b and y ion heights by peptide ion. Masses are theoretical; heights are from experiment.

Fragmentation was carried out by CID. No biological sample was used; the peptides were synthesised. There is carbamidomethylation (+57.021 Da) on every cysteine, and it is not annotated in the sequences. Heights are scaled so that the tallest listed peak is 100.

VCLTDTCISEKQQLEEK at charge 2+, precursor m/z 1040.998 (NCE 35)
    373.190 5 [b3]
    405.198 8 [y3]
    474.238 4 [b4]
    518.282 13 [y4]
    589.265 11 [b5]
    616.330 2 [y10^2]
    646.341 15 [y5]
    654.302 7 [b11^2]
    690.313 7 [b6]
    696.345 5 [y11^2]
    718.331 2 [b12^2]
    746.869 29 [y12^2]
    774.399 25 [y6]
    782.361 6 [b13^2]
    804.383 27 [y13^2]
    838.903 4 [b14^2]
    850.343 10 [b7]
    854.907 36 [y14^2]
    902.494 69 [y7]
    903.424 18 [b15^2]
    911.449 55 [y15^2]
    963.427 15 [b8]
    967.945 10 [b16^2]
    991.464 26 [y16^2]
    1031.537 36 [y8]
    1050.459 1 [b9]
    1118.569 100 [y9]
    1179.502 13 [b10]
    1231.653 38 [y10]
    1307.597 5 [b11]
    1391.683 43 [y11]
    1435.656 17 [b12]
    1492.731 61 [y12]
    1563.714 18 [b13]
    1607.758 25 [y13]
    1676.798 20 [b14]
    1708.806 19 [y14]
    1805.841 23 [b15]
    1821.890 11 [y15]
    1934.883 4 [b16]

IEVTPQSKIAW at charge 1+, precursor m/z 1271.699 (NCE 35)
    443.250 1 [b4]
    517.313 4 [y4]
    604.345 7 [y5]
    668.361 3 [b6]
    755.393 6 [b7]
    829.457 43 [y7]
    883.488 19 [b8]
    930.504 8 [y8]
    996.572 79 [b9]
    1029.573 8 [y9]
    1067.609 100 [b10]
    1158.615 1 [y10]

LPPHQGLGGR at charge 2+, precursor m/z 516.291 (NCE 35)
    175.119 3 [y1]
    211.144 9 [b2]
    289.162 2 [y3]
    308.197 2 [b3]
    362.696 5 [y7^2]
    402.246 9 [y4]
    411.222 48 [y8^2]
    429.235 1 [b9^2]
    445.256 4 [b4]
    459.749 100 [y9^2]
    573.314 4 [b5]
    587.326 7 [y6]
    630.336 1 [b6]
    724.385 6 [y7]
    743.420 2 [b7]
    821.438 64 [y8]
    857.463 2 [b9]
    918.490 1 [y9]

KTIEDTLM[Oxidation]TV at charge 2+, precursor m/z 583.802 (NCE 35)
    219.134 32 [y2]
    343.234 9 [b3]
    366.169 14 [y3]
    472.277 18 [b4]
    474.739 18 [b8^2]
    479.253 5 [y4]
    525.263 100 [b9^2]
    688.351 9 [b6]
    695.328 9 [y6]
    801.435 32 [b7]
    824.371 9 [y7]
    948.471 82 [b8]
    1049.518 9 [b9]

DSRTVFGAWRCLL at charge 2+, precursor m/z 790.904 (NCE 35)
    561.318 14 [y4]
    588.799 57 [b10^2]
    668.814 29 [b11^2]
    689.874 14 [y11^2]
    706.352 29 [b6]
    725.356 57 [b12^2]
    747.397 43 [y5]
    763.373 14 [b7]
    818.434 14 [y6]
    834.410 43 [b8]
    875.456 71 [y7]
    1020.490 29 [b9]
    1022.524 100 [y8]
    1121.592 43 [y9]
    1222.640 57 [y10]

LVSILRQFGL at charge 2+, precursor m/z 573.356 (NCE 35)
    189.123 8 [y2]
    213.160 19 [b2]
    300.192 7 [b3]
    336.192 10 [y3]
    367.221 5 [y6^2]
    405.763 3 [b7^2]
    413.276 7 [b4]
    423.763 2 [y7^2]
    464.250 8 [y4]
    467.279 25 [y8^2]
    479.298 23 [b8^2]
    507.808 41 [b9^2]
    516.814 10 [y9^2]
    526.360 10 [b5]
    620.352 40 [y5]
    682.461 15 [b6]
    733.436 49 [y6]
    810.520 25 [b7]
    846.520 13 [y7]
    933.552 100 [y8]
    957.588 33 [b8]
    1014.609 7 [b9]
    1032.620 2 [y9]

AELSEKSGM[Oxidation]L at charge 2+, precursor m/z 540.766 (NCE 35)
    201.087 51 [b2]
    279.137 4 [y2]
    314.171 25 [b3]
    336.159 4 [y3]
    373.190 1 [b7^2]
    384.184 2 [y7^2]
    401.203 13 [b4]
    423.191 15 [y4]
    440.726 73 [y8^2]
    475.218 30 [b9^2]
    505.247 3 [y9^2]
    530.246 10 [b5]
    551.286 30 [y5]
    658.341 10 [b6]
    680.328 36 [y6]
    745.373 6 [b7]
    767.360 100 [y7]
    802.394 4 [b8]
    880.444 89 [y8]
    949.430 9 [b9]

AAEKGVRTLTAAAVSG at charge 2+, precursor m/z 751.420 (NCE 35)
    400.219 2 [b4]
    404.214 2 [y5]
    457.241 1 [b5]
    514.298 2 [b10^2]
    549.817 8 [b11^2]
    556.309 6 [b6]
    576.299 6 [y7]
    585.336 19 [b12^2]
    615.862 5 [y13^2]
    620.854 70 [b13^2]
    670.388 100 [b14^2]
    680.383 3 [y14^2]
    689.383 2 [y8]
    712.410 6 [b7]
    713.904 29 [b15^2]
    715.902 3 [y15^2]
    813.458 4 [b8]
    926.542 8 [b9]
    946.532 4 [y10]
    1027.589 4 [b10]
    1098.627 12 [b11]
    1102.621 6 [y12]
    1169.664 6 [b12]
    1240.701 6 [b13]

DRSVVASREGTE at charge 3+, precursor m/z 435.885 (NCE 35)
    148.060 9 [y1]
    249.108 7 [y2]
    279.156 14 [b5^2]
    306.130 6 [y3]
    314.674 17 [b6^2]
    339.656 8 [y6^2]
    358.190 5 [b7^2]
    359.167 3 [b3]
    375.175 33 [y7^2]
    424.709 100 [y8^2]
    436.241 1 [b8^2]
    458.236 39 [b4]
    500.762 9 [b9^2]
    517.759 1 [y10^2]
    529.273 35 [b10^2]
    557.304 33 [b5]
    579.797 48 [b11^2]
    591.273 4 [y5]
    628.341 8 [b6]
    678.305 16 [y6]
    715.373 2 [b7]
    749.342 17 [y7]

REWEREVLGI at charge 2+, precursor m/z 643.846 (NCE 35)
    189.123 5 [y2]
    286.151 23 [b2]
    302.207 9 [y3]
    343.713 2 [y6^2]
    379.191 35 [b5^2]
    401.276 3 [y4]
    408.235 1 [y7^2]
    443.712 100 [b6^2]
    472.230 15 [b3]
    493.246 42 [b7^2]
    501.274 2 [y8^2]
    530.318 24 [y5]
    549.788 65 [b8^2]
    565.796 6 [y9^2]
    578.299 42 [b9^2]
    601.273 78 [b4]
    686.420 84 [y6]
    757.374 9 [b5]
    815.462 8 [y7]
    886.417 1 [b6]
    985.485 1 [b7]
    1001.541 55 [y8]
    1130.584 43 [y9]

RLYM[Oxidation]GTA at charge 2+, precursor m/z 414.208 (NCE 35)
    191.103 8 [y2]
    248.124 2 [y3]
    270.192 2 [b2]
    369.684 100 [b6^2]
    395.159 4 [y4]
    433.256 3 [b3]
    558.223 2 [y5]
    580.291 7 [b4]
    637.313 4 [b5]
    738.360 20 [b6]